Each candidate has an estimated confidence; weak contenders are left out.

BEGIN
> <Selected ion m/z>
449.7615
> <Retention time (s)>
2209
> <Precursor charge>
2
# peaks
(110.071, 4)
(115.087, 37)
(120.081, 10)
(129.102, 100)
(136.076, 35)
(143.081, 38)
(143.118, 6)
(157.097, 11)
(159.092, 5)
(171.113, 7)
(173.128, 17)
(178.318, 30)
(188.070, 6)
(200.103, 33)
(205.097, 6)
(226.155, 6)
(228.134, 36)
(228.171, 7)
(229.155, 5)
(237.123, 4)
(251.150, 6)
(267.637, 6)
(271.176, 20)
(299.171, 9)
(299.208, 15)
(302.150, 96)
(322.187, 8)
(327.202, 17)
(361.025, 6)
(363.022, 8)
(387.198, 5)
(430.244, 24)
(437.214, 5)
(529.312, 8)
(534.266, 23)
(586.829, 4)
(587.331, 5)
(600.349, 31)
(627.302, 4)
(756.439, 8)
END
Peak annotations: 205.097 y1 +W | 302.150 y2 +P | 430.244 y3 +K | 529.312 y4 +V | 600.349 y5 +A | 756.439 y7 +GV | 143.081 b2 +AA | 200.103 b3 +G | 299.171 b4 +V | 115.087 a2 | 271.176 a4 | 129.102 int(GV-CO) | 143.118 int(VA-CO) | 157.097 int(GV) | 171.113 int(VA) | 226.155 int(KP) | 228.134 int(AGV) | 228.171 int(VK) | 299.208 int(AVK) | 327.202 int(GVAV) | 159.092 imm W
Peptide call: AAGVAVKPW
P(correct): 99%
Elemental formula: C43H67N11O10
Calculated monoisotopic mass: 897.5072 Da
Matched intensity: 73%
Bond coverage: 7 of 8
Organism: Homo sapiens
Peptide ends: one end was not made by the enzyme

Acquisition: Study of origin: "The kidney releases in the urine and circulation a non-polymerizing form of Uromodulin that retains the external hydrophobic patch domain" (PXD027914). Taxon: Homo sapiens. Recorded for this sample: method: Orbitrap Fusion Lumos, chymotrypsin digest, EThcD. Enzyme: chymotrypsin. Ion dissociation was performed by HCD.